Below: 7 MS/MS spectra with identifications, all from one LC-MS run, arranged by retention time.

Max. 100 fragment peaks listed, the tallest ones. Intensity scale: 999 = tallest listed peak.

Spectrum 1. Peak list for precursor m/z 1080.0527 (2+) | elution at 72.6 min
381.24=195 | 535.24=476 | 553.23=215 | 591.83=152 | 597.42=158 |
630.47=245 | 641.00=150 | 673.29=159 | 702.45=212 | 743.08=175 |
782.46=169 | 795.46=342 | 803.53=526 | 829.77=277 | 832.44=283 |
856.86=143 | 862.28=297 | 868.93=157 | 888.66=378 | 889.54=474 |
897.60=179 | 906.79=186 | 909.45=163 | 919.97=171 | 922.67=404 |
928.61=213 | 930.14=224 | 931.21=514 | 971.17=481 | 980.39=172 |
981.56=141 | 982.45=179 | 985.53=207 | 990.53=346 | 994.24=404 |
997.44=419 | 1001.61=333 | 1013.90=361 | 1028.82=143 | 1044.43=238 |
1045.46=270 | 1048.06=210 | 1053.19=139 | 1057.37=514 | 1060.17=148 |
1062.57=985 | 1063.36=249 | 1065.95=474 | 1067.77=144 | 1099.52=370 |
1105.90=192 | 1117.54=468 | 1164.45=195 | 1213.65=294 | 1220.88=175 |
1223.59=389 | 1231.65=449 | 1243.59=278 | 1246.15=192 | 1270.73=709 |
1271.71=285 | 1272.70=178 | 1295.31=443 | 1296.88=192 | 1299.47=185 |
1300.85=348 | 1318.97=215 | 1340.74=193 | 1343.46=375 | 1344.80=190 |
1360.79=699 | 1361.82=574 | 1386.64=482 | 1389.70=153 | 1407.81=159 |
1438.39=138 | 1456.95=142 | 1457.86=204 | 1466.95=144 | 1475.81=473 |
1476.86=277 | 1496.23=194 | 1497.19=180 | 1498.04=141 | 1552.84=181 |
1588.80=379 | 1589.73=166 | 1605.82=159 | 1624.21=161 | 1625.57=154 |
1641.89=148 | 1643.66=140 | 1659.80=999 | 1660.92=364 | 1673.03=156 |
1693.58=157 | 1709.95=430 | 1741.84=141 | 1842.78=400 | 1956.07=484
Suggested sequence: SLVTVALDENNSITHDFVGK - confident
Peaks accounted for: 702.45 y6, 803.53 y7, 928.61 b9, 1117.54 y10, 1213.65 y11-18, 1231.65 y11, 1243.59 b12, 1360.79 y12, 1361.82 y12 iso1, 1457.86 b14, 1475.81 y13, 1476.86 y13 iso1, 1588.80 y14, 1589.73 y14 iso1, 1641.89 y15-18, 1659.80 y15, 1660.92 y15 iso1, 1709.95 b16, 1956.07 b18

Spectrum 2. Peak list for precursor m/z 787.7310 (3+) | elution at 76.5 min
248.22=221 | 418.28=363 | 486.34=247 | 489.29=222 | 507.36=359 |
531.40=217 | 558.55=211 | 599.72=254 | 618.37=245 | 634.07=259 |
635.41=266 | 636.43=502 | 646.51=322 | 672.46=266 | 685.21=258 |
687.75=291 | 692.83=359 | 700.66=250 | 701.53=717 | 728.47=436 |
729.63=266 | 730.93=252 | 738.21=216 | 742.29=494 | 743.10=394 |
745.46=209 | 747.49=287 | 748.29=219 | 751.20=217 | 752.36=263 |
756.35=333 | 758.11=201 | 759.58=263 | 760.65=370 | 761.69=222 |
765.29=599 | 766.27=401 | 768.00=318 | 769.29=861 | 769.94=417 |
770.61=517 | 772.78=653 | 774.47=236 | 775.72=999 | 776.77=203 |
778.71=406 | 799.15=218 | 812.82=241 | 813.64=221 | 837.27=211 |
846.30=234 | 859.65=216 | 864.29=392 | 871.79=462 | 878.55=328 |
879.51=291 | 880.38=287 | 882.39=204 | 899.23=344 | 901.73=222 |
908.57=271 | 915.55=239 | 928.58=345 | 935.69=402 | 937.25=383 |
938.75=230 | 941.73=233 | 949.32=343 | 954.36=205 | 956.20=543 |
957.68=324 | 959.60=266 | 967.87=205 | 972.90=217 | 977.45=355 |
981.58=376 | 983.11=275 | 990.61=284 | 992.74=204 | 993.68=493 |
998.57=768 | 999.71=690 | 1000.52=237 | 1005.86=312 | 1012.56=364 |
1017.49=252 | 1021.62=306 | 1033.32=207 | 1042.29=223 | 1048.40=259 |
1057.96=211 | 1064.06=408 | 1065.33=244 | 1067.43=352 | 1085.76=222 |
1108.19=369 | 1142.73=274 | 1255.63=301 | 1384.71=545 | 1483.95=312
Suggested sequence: LGAPFLEGNVSGIEVIEEGSDTK - confident
Peaks accounted for: 248.22 y2, 486.34 b5, 489.29 y5-18 or y9^2, 507.36 y5, 636.43 y6, 692.83 b14^2, 728.47 b7, 729.63 b7 iso1, 742.29 b15^2, 765.29 y7, 799.15 b16^2, 878.55 y8, 882.39 y17^2 or b9-17, 938.75 y18^2, 977.45 y9, 981.58 b10-17, 998.57 b10, 1108.19 b22^2, 1142.73 b12, 1255.63 b13, 1384.71 b14, 1483.95 b15

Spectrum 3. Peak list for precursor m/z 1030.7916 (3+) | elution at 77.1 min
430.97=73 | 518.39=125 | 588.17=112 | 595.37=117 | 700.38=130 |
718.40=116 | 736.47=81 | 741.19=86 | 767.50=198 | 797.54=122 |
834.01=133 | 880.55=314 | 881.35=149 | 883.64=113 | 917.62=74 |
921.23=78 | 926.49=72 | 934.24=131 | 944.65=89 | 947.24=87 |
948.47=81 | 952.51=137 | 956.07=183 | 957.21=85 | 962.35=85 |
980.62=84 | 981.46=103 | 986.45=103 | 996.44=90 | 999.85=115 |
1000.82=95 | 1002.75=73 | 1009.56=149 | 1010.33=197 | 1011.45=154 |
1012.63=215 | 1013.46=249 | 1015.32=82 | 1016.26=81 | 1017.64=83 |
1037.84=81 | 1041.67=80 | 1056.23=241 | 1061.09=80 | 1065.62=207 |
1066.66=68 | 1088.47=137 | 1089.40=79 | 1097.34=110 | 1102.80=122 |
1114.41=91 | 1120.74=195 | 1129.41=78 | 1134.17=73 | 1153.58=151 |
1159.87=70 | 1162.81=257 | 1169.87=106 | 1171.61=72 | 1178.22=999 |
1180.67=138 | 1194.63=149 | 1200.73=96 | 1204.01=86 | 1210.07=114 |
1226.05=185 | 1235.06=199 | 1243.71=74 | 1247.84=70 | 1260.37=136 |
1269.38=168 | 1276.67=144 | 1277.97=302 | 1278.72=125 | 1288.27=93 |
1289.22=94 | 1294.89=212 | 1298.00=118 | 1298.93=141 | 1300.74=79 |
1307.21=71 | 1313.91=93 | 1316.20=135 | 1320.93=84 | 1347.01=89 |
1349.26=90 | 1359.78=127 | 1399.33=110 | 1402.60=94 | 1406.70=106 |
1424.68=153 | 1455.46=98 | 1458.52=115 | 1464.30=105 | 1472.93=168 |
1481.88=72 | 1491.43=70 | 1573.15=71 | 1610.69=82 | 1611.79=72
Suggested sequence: ASETFSIDESNGWGEWNDGQIGDTVTFK - confident
Peaks accounted for: 595.37 y5, 718.40 b7-18, 736.47 b7, 767.50 y7, 834.01 y15^2, 880.55 y8, 881.35 y8 iso1, 952.51 a9, 1012.63 y18^2, 1013.46 b18^2, 1056.23 y19^2, 1065.62 y10, 1066.66 y10 iso1, 1120.74 y20^2, 1153.58 a11 or b21-18^2, 1162.81 b21^2, 1178.22 y21^2, 1180.67 y11, 1276.67 y12-18, 1277.97 y23^2, 1399.33 b26^2, 1406.70 b13-18, 1424.68 b13, 1472.93 b27^2, 1481.88 b14, 1610.69 b15, 1611.79 b15 iso1

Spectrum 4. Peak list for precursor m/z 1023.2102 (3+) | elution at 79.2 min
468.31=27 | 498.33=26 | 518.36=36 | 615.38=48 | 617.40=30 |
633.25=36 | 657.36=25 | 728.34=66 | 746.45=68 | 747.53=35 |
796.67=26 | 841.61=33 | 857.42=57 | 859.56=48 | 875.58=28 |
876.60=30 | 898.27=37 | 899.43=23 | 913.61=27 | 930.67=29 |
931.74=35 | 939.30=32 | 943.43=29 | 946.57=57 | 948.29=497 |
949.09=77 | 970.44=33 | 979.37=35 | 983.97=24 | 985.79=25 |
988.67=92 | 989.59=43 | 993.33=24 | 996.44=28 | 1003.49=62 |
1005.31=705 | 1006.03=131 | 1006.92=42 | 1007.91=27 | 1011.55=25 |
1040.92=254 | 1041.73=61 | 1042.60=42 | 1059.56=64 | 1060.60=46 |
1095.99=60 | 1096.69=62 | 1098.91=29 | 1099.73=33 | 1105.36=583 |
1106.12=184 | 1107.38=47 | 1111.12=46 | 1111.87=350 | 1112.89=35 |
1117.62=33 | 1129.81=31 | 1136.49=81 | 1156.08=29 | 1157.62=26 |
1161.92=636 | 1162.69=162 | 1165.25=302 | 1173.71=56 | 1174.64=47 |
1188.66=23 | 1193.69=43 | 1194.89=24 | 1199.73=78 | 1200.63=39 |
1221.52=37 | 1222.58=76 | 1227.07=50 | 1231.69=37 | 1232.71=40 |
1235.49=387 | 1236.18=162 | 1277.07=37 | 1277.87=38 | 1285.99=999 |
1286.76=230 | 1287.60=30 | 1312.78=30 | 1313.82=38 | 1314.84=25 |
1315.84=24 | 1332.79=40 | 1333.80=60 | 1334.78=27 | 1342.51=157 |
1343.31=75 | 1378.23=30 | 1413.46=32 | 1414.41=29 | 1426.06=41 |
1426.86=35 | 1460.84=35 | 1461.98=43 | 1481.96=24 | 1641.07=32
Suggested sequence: IEAAITFLEANPEGSVLITSLDHVSEALK - confident
Peaks accounted for: 498.33 b5, 746.45 b7, 747.53 b7 iso1, 859.56 b8, 948.29 y18^2, 988.67 b9, 989.59 b9 iso1, 1005.31 y19^2, 1011.55 y9, 1040.92 y20^2, 1059.56 b10, 1060.60 b10 iso1, 1105.36 y21^2, 1161.92 y22^2, 1173.71 b11, 1174.64 b11 iso1, 1199.73 y11, 1200.63 y11 iso1, 1235.49 y23^2, 1285.99 y24^2, 1312.78 y12, 1342.51 y25^2, 1413.46 y27^2

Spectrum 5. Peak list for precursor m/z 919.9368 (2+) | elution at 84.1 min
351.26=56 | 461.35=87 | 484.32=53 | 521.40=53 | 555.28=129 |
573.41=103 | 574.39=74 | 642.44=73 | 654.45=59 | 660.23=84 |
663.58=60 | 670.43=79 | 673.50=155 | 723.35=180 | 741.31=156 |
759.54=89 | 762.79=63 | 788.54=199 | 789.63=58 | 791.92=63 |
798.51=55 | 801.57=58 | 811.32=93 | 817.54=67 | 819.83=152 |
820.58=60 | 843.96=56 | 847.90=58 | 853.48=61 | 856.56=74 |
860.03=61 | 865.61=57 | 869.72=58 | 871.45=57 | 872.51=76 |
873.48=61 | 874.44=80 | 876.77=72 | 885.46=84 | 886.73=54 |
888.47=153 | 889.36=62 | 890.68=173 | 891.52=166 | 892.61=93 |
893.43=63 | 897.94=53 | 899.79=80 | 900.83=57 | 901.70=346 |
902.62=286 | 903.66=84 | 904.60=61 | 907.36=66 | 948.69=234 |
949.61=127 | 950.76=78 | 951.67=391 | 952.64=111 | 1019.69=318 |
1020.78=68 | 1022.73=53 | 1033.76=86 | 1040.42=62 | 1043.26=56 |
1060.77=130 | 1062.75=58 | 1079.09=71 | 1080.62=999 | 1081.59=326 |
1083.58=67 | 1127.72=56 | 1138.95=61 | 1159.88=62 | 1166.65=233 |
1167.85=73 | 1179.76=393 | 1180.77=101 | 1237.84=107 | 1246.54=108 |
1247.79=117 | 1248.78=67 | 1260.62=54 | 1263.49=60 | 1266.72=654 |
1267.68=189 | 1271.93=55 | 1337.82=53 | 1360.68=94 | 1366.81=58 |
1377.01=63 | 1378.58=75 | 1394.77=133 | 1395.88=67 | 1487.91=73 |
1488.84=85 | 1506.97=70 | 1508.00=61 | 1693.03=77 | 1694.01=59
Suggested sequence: SLDEGASVEYDVIQGEK - confident
Peaks accounted for: 461.35 y4, 484.32 b5-18, 555.28 b6-18, 573.41 b6, 574.39 y5, 642.44 b7-18, 673.50 y6, 759.54 b8, 788.54 y7, 789.63 y7 iso1, 819.83 y15^2, 888.47 b9, 889.36 b9 iso1, 951.67 y8, 952.64 y8 iso1, 1080.62 y9, 1081.59 y9 iso1, 1166.65 b11, 1179.76 y10, 1180.77 y10 iso1, 1266.72 y11, 1267.68 y11 iso1, 1337.82 y12, 1360.68 b13-18, 1394.77 y13, 1395.88 y13 iso1, 1488.84 b14-18

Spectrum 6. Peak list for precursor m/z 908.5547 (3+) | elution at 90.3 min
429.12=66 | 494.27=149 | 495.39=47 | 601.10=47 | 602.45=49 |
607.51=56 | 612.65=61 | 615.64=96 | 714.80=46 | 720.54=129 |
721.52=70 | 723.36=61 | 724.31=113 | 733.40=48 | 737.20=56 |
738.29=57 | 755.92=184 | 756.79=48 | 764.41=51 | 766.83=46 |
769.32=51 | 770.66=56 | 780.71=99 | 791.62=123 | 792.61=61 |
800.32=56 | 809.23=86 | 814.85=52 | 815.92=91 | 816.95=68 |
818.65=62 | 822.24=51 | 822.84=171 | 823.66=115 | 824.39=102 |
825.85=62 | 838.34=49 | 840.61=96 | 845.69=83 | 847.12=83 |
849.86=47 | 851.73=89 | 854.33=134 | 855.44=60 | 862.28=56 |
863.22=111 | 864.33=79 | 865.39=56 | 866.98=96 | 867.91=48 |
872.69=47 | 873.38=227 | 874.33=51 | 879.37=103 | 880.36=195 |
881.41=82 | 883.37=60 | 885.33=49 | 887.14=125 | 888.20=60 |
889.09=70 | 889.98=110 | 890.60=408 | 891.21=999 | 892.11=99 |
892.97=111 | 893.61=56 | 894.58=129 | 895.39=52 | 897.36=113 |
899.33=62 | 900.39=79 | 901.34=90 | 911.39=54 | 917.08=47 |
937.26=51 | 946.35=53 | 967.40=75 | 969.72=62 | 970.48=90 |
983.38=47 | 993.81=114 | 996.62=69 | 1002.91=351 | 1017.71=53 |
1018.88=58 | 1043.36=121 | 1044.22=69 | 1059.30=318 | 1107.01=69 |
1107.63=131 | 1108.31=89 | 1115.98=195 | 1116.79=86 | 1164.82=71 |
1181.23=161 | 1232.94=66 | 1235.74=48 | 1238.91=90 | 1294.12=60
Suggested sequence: SGTVAGFIFIGALIVLFLLALLYALK - probable
Peaks accounted for: 494.27 y4, 495.39 y4 iso1, 607.51 y5, 720.54 y6, 721.52 y6 iso1, 724.31 b15^2, 733.40 b8, 780.71 b16^2, 791.62 y7, 792.61 y7 iso1, 854.33 b17^2, 880.36 b9, 881.41 b9 iso1, 993.81 b20-18^2 or b10, 1002.91 b20^2, 1017.71 y9, 1059.30 b21^2, 1115.98 b22^2, 1164.82 y10

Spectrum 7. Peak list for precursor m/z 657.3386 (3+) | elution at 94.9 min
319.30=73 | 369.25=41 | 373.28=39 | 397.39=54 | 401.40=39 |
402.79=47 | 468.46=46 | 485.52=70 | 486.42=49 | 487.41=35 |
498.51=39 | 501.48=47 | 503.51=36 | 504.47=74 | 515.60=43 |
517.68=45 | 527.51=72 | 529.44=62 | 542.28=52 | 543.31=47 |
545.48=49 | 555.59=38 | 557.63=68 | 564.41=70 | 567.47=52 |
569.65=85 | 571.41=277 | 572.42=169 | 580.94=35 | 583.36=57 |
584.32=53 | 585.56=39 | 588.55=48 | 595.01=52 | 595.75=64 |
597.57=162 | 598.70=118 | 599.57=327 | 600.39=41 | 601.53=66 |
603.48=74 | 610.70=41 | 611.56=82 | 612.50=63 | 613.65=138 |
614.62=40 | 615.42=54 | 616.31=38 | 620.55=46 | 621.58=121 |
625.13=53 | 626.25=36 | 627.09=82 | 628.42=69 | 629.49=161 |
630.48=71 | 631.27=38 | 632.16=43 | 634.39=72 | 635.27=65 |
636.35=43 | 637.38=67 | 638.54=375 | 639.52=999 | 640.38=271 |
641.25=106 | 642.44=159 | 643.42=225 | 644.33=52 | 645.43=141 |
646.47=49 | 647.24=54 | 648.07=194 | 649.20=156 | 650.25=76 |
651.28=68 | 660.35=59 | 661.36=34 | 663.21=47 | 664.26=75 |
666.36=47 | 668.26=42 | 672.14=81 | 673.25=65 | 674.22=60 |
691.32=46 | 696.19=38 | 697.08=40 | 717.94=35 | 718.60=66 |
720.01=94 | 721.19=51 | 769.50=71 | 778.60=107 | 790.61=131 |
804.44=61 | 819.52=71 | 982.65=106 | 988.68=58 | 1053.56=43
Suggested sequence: EADVYIIIAYTDIVEDK - probable
Peaks accounted for: 627.09 b11^2, 691.32 b6, 778.60 y13^2, 790.61 b14^2, 804.44 b7, 982.65 y8, 988.68 b9, 1053.56 y9

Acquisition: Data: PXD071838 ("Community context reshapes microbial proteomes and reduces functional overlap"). enzyme=trypsin. The data were collected using CID fragmentation. Fragments were measured at unit resolution, so match them within 0.5 m/z.